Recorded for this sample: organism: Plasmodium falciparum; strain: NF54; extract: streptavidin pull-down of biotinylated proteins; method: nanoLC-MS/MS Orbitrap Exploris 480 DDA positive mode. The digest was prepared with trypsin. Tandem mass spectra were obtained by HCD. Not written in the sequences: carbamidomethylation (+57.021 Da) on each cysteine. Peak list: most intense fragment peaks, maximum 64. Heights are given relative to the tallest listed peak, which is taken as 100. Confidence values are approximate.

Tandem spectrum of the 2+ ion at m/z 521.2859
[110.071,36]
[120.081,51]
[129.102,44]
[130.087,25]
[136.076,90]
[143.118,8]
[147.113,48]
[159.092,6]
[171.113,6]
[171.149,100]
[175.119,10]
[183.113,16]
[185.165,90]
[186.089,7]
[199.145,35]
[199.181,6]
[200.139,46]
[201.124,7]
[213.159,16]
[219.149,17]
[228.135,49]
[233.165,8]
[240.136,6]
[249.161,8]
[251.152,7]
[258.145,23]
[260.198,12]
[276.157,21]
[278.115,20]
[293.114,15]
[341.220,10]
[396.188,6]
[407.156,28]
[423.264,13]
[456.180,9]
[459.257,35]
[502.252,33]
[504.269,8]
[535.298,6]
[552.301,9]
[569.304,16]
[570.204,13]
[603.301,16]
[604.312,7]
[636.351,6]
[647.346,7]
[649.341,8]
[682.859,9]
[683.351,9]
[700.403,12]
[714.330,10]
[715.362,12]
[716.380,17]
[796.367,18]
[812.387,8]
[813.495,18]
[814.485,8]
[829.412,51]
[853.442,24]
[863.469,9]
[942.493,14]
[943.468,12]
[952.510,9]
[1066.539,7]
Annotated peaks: {"y1 +K": 147.113, "y2 +I": 260.198, "y3 +Y": 423.264, "y4 +E": 552.301, "y5 +Y": 715.362, "y6 +N": 829.412, "y7 +I": 942.493, "b2 +VI": 213.159, "y1-H2O": 129.102, "y1-NH3": 130.087, "y6-NH3": 812.387, "a2": 185.165, "internal NYE": 407.156, "internal YEY": 456.180, "Y immonium": 136.076}
Putative peptide: VINYEYIK
Conf.: very high, 99%
Modifications: none | Share of listed intensity explained: 36% | Cleavages seen: 7 of 7 | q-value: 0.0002 | Measured neutral mass: 1040.557 Da | Order not shown by the fragments: none